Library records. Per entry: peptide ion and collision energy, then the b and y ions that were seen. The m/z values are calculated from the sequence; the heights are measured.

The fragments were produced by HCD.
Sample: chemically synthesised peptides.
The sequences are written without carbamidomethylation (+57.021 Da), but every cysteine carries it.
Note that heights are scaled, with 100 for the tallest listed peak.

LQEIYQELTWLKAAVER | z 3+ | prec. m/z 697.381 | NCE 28
175.12 5 y1+
242.15 38 b2+
304.16 1 y2+
371.19 23 b3+
403.23 2 y3+
474.27 3 y4+
484.28 5 b4+
486.78 3 y8++
537.31 3 y9++
545.30 7 y5+
593.85 4 y10++
647.34 1 b5+
658.37 9 y11++
673.40 6 y6+
722.40 16 y12++
786.48 4 y7+
803.93 55 y13++
860.48 31 y14++
925.00 100 y15++
972.56 4 y8+
989.03 5 y16++
1073.61 5 y9+
1186.69 2 y10+
1315.74 2 y11+

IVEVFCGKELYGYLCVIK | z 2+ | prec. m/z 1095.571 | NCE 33
147.11 19 y1+
213.16 65 b2+
260.20 35 y2+
342.20 100 b3+
359.27 14 y3+
441.27 33 b4+
519.30 30 y4+
588.34 13 b5+
632.38 16 y5+
698.35 14 b12++
748.37 5 b6+
779.88 3 b13++
795.44 5 y6+
801.90 11 y13++
805.39 4 b7+
852.46 36 y7+
875.44 14 y14++
916.44 3 b15++
924.97 29 y15++
933.49 4 b8+
989.49 26 y16++
1015.53 31 y8+
1039.03 5 y17++
1062.53 16 b9+
1128.61 28 y9+
1175.61 16 b10+
1257.65 32 y10+
1338.68 11 b11+
1385.75 9 y11+
1395.70 10 b12+
1442.77 30 y12+
1602.80 20 y13+
1749.87 14 y14+

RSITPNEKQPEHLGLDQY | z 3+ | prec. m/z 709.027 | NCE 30
182.08 18 y1+
310.14 8 y2+
357.22 6 b3+
399.71 2 b7++
425.17 4 y3+
458.27 36 b4+
463.76 4 b8++
527.79 43 b9++
576.31 2 b10++
595.27 2 y5+
640.83 7 b11++
664.34 4 y11++
669.37 23 b6+
708.36 17 y6+
709.36 100 b12++
765.90 26 b13++
794.42 11 b14++
798.41 37 b7+
845.42 7 y7+
850.96 16 b15++
908.47 44 b16++
926.51 26 b8+
972.50 10 b17++
1071.51 29 y9+
1199.57 2 y10+
1280.66 2 b11+
1327.66 2 y11+

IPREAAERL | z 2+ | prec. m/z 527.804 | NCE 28
288.20 4 y2+
367.25 1 b3+
422.74 5 y7++
462.26 8 b8++
471.26 100 y8++
496.29 2 b4+
559.32 1 y5+
638.36 2 b6+
688.36 3 y6+
767.40 7 b7+

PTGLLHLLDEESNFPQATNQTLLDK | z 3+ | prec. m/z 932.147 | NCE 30
147.11 7 y1+
199.11 3 b2+
256.13 3 b3+
262.14 14 y2+
369.21 3 b4+
375.22 13 y3+
480.78 2 b9++
482.30 2 b5+
488.31 6 y4+
545.30 6 b10++
589.36 9 y5+
609.82 15 b11++
614.83 85 y11++
619.36 12 b6+
653.34 15 b12++
688.36 18 y12++
710.36 28 b13++
717.41 6 y6+
732.44 12 b7+
783.89 17 b14++
831.46 9 y7+
845.52 15 b8+
896.45 2 b16++
931.97 7 b17++
932.50 61 y8+
960.55 13 b9+
1003.54 36 y9+
1089.59 10 b10+
1131.60 14 y10+
1210.61 5 b22++
1218.64 12 b11+
1228.65 100 y11+
1305.67 6 b12+
1375.72 2 y12+
1419.71 18 b13+
1566.78 21 b14+

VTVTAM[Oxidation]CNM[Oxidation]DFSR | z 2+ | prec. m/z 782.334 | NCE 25
175.12 10 y1+
201.12 38 b2+
262.15 21 y2+
300.19 7 b3+
401.24 24 b4+
409.22 15 y3+
472.28 8 b5+
524.25 16 y4+
546.70 32 y8++
582.22 30 y9++
619.31 7 b6+
632.74 100 y10++
671.28 12 y5+
682.28 95 y11++
732.80 28 y12++
779.34 2 b7+
785.32 27 y6+
893.39 2 b8+
945.36 62 y7+
1040.42 3 b9+
1092.39 83 y8+
1155.45 5 b10+
1163.43 80 y9+
1264.48 95 y10+
1302.52 5 b11+
1363.54 22 y11+
1464.59 1 y12+

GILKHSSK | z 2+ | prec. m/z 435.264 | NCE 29
147.11 22 y1+
171.11 42 b2+
234.14 14 y2+
284.20 8 b3+
293.67 5 y5++
318.70 1 b6++
321.18 27 y3+
350.21 53 y6++
362.21 1 b7++
406.75 11 y7++
412.29 1 b4+
458.24 71 y4+
549.35 5 b5+
586.33 61 y5+
636.38 7 b6+
699.41 100 y6+
723.41 10 b7+

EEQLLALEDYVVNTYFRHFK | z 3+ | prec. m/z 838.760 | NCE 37
147.11 14 y1+
259.09 22 b2+
294.18 22 y2+
387.15 53 b3+
431.24 14 y3+
500.24 14 b4+
556.79 6 y8++
587.34 16 y4+
606.32 14 y9++
613.32 2 b5+
655.85 6 y10++
684.36 4 b6+
734.41 16 y5+
737.39 14 y11++
794.90 10 y12++
859.42 16 y13++
897.47 27 y6+
915.96 14 y14++
951.48 22 y15++
998.52 33 y7+
1008.02 8 y16++
1064.56 4 y17++
1112.56 84 y8+
1211.63 100 y9+
1310.70 37 y10+
1473.76 16 y11+
1588.79 18 y12+
1717.83 8 y13+

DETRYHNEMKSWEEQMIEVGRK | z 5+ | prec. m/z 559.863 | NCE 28
147.11 6 y1+
230.16 18 y4++
245.08 3 b2+
294.68 9 y5++
351.22 6 y6++
360.24 24 y3+
401.68 9 b6++
458.70 6 b7++
459.30 45 y4+
523.22 9 b8++
545.29 9 y9++
569.58 6 b13+++
588.35 100 y5+
588.74 3 b9++
609.81 6 y10++
612.59 15 b14+++
655.28 73 b15+++
665.32 9 y16+++
698.96 18 b16+++
701.43 15 y6+
918.39 6 b14++
982.42 24 b15++
1047.94 9 b16++

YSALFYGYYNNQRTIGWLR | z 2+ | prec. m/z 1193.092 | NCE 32
175.12 100 y1+
251.10 12 b2+
322.14 44 b3+
435.22 27 b4+
474.28 12 y3+
531.30 35 y4+
582.29 19 b5+
629.34 8 y10++
644.39 19 y5+
745.44 23 y6+
820.92 15 y13++
902.45 17 y14++
965.44 6 b8+
975.98 12 y15++
1032.53 15 y16++
1068.04 19 y17++
1106.04 8 b18++
1741.80 8 b14+

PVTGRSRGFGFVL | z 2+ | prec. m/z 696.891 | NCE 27
132.10 13 y1+
197.13 41 b2+
231.17 23 y2+
298.18 11 b3+
377.72 15 b7++
406.23 7 b8++
479.76 10 b9++
508.28 18 b10++
511.30 13 b5+
548.31 12 y10++
581.81 34 b11++
598.83 12 y11++
631.34 100 b12++
648.36 14 y12++
754.43 22 b7+
882.48 16 y8+

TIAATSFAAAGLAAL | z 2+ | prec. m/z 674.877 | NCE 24
132.10 46 y1+
203.14 100 y2+
215.14 97 b2+
274.18 31 y3+
286.18 36 b3+
357.21 26 b4+
444.28 13 y5+
458.26 15 b5+
515.32 21 y6+
586.36 18 y7+
834.44 13 b9+
905.47 10 b10+
962.49 72 b11+
1075.58 28 b12+
1134.62 8 y13+
1146.62 21 b13+
1217.65 8 b14+

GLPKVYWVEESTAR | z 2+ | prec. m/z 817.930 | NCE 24
396.26 2 b4+
434.24 3 y4+
495.33 17 b5+
563.28 3 y5+
658.39 8 b6+
684.35 2 y11++
692.32 6 y6+
732.88 100 y12++
789.42 2 y13++
791.39 8 y7+
844.47 3 b7+
943.54 2 b8+
977.47 13 y8+
1140.53 28 y9+
1239.60 13 y10+
1367.70 2 y11+